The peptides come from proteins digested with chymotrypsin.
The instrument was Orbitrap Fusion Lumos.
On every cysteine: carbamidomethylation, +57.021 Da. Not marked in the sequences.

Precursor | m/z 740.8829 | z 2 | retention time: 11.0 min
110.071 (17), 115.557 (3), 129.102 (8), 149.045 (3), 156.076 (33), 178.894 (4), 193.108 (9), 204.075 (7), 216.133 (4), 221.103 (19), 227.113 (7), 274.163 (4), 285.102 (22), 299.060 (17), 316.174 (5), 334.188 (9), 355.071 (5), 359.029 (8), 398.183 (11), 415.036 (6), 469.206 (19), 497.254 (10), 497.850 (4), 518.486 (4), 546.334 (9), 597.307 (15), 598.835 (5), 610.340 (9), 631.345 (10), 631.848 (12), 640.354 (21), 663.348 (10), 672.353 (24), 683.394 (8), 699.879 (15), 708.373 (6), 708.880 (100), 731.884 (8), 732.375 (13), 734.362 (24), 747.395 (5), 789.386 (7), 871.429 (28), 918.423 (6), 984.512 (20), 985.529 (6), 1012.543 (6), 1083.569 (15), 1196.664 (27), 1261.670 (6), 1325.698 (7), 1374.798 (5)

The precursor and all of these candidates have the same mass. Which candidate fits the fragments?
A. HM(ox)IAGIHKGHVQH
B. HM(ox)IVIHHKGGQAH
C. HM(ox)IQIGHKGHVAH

Choice B (HM(ox)IVIHHKGGQAH). Matched b and y ions: 10 for A, 19 for B and 10 for C.

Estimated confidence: probable, 95%
Explained peaks: 156.076 = y1; 227.113 = y2; 469.206 = y5; 597.307 = y6; 734.362 = y7; 871.429 = y8; 984.512 = y9; 1083.569 = y10; 1196.664 = y11; 598.835 = y11++; 672.353 = y12++; 285.102 = b2; 398.183 = b3; 497.254 = b4; 610.340 = b5; 747.395 = b6; 1012.543 = b8; 1325.698 = b12; 663.348 = b12++; 640.354 = y12-CH4SO++; 221.103 = b2-CH4SO; 334.188 = b3-CH4SO; 683.394 = b6-CH4SO; 708.880 = prec-CH4SO++; 731.884 = prec-H2O++; 732.375 = prec-NH3++; 110.071 = immonium H